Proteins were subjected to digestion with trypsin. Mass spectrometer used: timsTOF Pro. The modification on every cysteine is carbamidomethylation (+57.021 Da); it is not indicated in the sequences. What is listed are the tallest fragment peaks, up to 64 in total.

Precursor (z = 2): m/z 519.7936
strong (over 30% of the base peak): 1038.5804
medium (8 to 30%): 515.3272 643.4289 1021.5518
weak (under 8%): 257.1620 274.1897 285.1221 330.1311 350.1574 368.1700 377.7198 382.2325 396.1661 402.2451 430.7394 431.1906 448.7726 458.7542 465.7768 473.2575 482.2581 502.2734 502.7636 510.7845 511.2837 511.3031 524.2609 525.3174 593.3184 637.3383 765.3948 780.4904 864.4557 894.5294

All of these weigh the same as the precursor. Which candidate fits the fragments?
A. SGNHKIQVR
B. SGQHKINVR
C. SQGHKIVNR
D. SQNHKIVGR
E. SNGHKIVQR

A (SGNHKIQVR). b and y ion matches: 11 for A, 4 for B, 1 for C, 1 for D and 8 for E.

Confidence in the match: 99%
Labelled peaks:
| m/z | ion |
|---|---|
| 1038.58 | precursor |
| 515.33 | y4 |
| 643.43 | y5 |
| 511.28 | precursor-17(2+) |
| 780.49 | y6 |
| 510.78 | precursor-18(2+) |
| 402.25 | y3 |
| 524.26 | b5 |
| 274.19 | y2 |
| 864.46 | b8 |
| 894.53 | y7 |
| 257.16 | y2-17 |
| 368.17 | a4 |
| 382.23 | y6-17(2+) |
| 396.17 | b4 |
| 637.34 | b6 |
| 765.39 | b7 |